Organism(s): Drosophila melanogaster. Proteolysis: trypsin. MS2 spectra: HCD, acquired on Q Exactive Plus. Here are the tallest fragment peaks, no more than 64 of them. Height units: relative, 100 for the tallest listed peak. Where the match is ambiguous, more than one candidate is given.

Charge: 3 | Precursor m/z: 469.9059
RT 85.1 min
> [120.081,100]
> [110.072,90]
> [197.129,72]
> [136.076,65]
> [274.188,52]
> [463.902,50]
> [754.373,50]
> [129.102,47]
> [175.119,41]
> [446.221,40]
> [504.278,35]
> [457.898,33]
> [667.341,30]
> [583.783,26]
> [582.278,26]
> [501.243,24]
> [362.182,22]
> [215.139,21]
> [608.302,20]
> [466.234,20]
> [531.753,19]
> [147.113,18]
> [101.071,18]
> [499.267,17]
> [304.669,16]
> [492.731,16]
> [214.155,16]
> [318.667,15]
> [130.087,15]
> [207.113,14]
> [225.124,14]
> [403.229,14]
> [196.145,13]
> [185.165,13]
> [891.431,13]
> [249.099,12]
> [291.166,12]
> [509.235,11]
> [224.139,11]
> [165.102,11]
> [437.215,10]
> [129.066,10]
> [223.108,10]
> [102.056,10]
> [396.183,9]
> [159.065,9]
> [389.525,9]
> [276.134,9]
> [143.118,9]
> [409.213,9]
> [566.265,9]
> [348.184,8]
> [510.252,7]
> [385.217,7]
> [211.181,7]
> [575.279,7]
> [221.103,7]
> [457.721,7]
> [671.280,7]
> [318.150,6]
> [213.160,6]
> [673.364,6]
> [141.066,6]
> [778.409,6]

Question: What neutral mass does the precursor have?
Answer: 1406.696 Da, found by subtracting 1.00728 from the m/z and multiplying the difference by 3.

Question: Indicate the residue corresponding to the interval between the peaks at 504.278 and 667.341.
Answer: The step is 163.063; tyrosine (Y) has residue mass 163.063 and matches it.

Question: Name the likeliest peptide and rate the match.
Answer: QLFQHSYTEVR
Confidence: 99%

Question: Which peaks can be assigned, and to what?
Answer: 101.071 -> a1, 102.056 -> imm. E, 110.072 -> imm. H, 120.081 -> imm. F, 136.076 -> imm. Y, 175.119 -> y1, 214.155 -> a2, 224.139 -> b2-H2O, 225.124 -> b2-NH3, 274.188 -> y2, 276.134 -> internal-FQ, 318.667 -> b5-H2O(2+), 362.182 -> b6-H2O(2+), 385.217 -> y3-H2O, 389.525 -> y9(3+), 403.229 -> y3, 437.215 -> y7-H2O(2+), 446.221 -> y7(2+), 463.902 -> precursor-H2O(3+), 499.267 -> b4-H2O, 501.243 -> y8-H2O(2+), 504.278 -> y4, 510.252 -> y8(2+), 583.783 -> y9(2+), 667.341 -> y5, 754.373 -> y6, 891.431 -> y7